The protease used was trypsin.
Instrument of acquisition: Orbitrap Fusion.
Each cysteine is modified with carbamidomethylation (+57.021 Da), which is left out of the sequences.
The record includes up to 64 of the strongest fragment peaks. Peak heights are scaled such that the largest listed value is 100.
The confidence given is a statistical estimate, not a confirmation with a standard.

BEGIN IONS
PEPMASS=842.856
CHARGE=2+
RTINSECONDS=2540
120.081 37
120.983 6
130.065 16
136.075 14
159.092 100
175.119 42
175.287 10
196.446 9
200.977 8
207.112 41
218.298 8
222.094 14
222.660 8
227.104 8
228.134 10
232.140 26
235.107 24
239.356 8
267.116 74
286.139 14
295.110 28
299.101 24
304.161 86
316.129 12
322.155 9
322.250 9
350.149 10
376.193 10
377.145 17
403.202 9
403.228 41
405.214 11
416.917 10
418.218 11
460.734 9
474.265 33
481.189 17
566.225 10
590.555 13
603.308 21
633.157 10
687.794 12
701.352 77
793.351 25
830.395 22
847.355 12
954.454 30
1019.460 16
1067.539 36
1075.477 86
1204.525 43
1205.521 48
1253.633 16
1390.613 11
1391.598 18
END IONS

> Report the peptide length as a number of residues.
Residues: 13.

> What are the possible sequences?
MYWEGGMEPWWGR - firm

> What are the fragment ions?
imm(W) 159.092, y9 1075.477, y5 701.352, a2 267.116, y10 13C 1205.521, y10 1204.525, y1 175.119, b2 295.110, y2 232.140, y6 830.395, b3 481.189, imm(Y) 136.075, internal-WE 316.129, y3 418.218, y11 1390.613, internal-YW 350.149, internal-YW-CO 322.155, internal-EP 227.104

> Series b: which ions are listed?
b2 and b3.

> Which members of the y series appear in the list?
y1, y2, y3, y5, y6, y9, y10 and y11.

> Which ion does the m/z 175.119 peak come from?
m/z 175.119 is y1: the last residue (R), charge 1+.

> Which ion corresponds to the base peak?
It is imm(W) at m/z 159.092: the immonium ion of tryptophan.